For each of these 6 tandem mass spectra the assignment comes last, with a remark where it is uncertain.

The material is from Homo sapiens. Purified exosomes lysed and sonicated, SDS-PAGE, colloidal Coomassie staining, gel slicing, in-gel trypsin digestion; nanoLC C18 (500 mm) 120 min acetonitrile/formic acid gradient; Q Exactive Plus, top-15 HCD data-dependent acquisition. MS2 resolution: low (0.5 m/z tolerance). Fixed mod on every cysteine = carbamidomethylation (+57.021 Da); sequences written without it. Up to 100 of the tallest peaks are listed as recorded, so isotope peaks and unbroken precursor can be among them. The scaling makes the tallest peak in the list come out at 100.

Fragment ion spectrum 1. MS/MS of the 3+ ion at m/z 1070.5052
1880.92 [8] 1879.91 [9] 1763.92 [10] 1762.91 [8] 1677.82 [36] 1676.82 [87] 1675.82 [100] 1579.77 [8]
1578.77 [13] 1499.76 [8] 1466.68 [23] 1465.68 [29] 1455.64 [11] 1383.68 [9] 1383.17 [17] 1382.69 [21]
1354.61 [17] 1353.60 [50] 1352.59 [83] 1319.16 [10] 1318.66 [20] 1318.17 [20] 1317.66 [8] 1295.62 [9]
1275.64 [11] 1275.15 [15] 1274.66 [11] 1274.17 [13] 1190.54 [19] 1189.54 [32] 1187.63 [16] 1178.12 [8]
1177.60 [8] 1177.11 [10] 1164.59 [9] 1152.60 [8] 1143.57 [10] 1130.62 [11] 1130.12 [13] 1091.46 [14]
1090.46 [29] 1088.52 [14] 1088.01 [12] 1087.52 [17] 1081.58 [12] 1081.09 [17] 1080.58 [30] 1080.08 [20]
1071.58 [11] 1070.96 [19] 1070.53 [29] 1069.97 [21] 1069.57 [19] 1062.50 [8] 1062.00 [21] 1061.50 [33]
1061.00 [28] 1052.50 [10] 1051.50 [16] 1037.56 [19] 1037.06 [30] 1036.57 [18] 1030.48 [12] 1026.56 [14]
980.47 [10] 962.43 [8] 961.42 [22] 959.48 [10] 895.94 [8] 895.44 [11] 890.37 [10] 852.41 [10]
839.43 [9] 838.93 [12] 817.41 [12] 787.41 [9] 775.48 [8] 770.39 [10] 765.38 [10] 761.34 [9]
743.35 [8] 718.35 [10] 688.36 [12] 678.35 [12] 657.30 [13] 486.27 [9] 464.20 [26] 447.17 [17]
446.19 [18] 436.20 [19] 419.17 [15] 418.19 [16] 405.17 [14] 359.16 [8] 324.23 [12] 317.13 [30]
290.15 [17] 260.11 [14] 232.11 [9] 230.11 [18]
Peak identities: -
Suggested sequence: no confident match
Precursor neutral mass: 3208.494 Da

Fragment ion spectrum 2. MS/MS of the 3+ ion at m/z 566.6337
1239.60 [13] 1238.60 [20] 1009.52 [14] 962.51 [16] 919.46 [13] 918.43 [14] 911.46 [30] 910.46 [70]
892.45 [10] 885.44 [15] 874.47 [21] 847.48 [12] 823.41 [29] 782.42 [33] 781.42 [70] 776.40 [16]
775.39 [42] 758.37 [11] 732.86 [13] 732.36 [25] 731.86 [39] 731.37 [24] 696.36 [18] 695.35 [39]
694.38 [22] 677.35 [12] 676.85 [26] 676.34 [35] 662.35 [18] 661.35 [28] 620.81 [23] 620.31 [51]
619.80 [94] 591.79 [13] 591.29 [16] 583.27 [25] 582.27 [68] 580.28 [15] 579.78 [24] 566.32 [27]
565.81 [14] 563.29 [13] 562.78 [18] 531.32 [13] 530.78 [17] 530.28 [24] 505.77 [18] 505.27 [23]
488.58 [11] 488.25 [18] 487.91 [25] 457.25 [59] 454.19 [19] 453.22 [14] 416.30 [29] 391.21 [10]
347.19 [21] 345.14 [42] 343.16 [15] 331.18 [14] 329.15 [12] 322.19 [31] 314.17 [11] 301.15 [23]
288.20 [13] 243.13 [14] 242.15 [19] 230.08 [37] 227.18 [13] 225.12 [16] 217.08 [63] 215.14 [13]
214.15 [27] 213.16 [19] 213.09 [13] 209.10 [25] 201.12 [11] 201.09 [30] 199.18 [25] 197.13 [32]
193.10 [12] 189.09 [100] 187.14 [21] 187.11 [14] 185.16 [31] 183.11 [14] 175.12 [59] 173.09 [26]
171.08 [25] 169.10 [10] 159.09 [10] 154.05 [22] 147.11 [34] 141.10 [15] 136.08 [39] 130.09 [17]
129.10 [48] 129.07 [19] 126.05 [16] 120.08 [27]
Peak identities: -
Suggested sequence: not identified
Precursor neutral mass: 1696.879 Da

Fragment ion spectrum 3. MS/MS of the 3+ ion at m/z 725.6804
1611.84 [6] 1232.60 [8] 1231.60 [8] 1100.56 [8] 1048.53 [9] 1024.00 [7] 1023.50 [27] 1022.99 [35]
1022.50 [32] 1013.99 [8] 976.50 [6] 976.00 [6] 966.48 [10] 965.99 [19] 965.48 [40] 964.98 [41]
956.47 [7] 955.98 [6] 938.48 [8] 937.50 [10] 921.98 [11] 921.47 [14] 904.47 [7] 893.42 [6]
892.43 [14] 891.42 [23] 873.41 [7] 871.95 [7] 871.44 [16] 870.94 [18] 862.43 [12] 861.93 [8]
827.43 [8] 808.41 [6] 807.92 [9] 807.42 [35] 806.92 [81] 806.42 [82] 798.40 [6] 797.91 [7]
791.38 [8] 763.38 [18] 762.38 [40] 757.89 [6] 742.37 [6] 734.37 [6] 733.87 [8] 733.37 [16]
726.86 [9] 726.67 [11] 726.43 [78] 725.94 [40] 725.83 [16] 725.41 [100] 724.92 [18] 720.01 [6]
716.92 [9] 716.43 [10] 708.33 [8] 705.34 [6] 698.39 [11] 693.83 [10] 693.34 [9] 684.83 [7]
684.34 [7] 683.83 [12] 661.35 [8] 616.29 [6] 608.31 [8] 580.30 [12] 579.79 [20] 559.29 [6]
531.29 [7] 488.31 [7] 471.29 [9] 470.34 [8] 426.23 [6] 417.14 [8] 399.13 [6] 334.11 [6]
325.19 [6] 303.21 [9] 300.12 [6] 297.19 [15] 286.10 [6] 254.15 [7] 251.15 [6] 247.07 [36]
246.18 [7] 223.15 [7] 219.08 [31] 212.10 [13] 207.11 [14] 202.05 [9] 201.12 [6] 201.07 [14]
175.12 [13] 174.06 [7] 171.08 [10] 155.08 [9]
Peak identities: -
Suggested sequence: unidentified
Precursor neutral mass: 2174.019 Da

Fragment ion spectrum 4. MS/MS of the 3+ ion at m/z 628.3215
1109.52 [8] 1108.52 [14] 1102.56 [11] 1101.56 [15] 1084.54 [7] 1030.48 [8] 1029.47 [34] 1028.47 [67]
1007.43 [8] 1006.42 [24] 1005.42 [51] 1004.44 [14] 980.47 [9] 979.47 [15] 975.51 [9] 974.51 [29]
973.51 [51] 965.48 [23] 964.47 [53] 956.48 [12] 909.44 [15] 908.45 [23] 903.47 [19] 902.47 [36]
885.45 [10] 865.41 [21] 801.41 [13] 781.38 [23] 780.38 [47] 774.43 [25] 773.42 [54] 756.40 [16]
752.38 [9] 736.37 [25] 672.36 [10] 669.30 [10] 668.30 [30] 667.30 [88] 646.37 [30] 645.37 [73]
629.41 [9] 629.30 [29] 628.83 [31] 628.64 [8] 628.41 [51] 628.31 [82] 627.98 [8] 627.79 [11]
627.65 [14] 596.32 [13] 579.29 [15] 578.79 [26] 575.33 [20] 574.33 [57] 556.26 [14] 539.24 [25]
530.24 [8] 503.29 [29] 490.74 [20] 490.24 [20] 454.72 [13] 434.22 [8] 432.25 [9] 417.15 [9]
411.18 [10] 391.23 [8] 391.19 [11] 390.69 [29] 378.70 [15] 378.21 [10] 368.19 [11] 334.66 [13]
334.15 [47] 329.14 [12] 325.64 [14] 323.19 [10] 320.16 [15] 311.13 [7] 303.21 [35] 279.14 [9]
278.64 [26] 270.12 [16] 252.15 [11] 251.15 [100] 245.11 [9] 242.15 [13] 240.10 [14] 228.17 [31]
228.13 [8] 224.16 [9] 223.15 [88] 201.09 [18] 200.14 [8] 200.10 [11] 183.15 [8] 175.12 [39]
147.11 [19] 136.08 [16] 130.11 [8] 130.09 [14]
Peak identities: 147.11 -> y1 +K, 411.18 -> y3 +S(+79.97)P, 539.24 -> y4 +Q, 175.12 -> b2 +SS, 574.33 -> b6, 645.37 -> b7 +A, 323.19 -> b7(2+), 773.42 -> b8 +Q, 973.51 -> b10 +VT, 672.36 -> b13(2+) +RIT, 130.09 -> y1-17, 556.26 -> b6-18 or b11-18(2+), 736.37 -> y6-17 or b14(2+), 575.33 -> b6 iso1, 646.37 -> b7 iso1, 774.43 -> b8 iso1, 974.51 -> b10 iso1
Suggested sequence: SSSSPKAQVTRITQS(+79.97)PK isolated at M+1
Est. probability: 90%
Molecular formula: C75H133N24O30P
Cleavages seen: 8 of 16
Precursor neutral mass: 1881.943 Da (M+1 peak)

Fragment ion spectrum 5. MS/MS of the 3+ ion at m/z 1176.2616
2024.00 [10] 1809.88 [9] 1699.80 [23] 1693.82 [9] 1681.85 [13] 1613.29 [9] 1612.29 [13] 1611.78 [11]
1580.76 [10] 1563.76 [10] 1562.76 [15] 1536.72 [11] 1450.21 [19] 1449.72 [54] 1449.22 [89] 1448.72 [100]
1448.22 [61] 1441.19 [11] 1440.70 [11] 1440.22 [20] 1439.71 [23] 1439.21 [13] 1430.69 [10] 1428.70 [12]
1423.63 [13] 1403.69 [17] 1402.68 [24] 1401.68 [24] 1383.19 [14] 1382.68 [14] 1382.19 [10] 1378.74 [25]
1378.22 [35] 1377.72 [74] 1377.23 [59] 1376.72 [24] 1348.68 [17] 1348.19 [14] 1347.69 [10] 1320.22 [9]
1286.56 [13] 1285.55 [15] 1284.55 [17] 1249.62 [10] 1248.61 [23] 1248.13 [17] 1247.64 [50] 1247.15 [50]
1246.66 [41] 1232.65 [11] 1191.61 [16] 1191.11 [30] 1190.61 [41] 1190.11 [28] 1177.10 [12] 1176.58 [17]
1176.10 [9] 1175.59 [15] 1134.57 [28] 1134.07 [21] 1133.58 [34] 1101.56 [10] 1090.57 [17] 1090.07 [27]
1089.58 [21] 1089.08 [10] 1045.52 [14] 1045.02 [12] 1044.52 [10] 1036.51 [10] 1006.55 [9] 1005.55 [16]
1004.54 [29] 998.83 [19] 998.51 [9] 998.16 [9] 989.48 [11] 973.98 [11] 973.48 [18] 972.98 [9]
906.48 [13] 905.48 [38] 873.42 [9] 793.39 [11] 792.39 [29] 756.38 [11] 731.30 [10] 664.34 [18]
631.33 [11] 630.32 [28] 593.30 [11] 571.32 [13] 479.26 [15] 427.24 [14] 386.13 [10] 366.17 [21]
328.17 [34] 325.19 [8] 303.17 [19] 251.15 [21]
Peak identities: -
Suggested sequence: not identified
Precursor neutral mass: 3525.763 Da

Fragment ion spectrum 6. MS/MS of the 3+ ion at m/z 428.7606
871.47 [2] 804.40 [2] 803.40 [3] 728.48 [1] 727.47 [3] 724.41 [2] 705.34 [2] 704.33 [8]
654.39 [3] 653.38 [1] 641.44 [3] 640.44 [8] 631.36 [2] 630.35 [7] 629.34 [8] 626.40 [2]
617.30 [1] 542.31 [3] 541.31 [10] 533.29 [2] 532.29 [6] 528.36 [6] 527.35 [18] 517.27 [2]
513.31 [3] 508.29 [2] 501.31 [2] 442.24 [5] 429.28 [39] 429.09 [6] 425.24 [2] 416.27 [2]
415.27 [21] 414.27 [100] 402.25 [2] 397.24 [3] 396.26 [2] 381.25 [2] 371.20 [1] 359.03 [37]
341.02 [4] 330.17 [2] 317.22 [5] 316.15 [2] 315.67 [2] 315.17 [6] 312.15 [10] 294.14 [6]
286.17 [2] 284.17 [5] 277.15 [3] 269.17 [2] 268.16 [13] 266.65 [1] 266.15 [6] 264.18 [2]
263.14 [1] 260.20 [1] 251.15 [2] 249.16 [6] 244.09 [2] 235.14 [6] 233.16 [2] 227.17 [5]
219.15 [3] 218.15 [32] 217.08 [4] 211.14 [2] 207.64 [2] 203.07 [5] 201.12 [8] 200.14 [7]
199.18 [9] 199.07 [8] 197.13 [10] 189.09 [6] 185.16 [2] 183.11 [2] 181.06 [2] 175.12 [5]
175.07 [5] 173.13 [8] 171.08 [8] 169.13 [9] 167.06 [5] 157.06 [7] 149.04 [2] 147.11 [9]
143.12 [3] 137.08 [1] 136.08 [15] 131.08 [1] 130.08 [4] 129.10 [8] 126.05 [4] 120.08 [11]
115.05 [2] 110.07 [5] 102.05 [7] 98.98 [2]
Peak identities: -
Suggested sequence: not identified
Precursor neutral mass: 1283.260 Da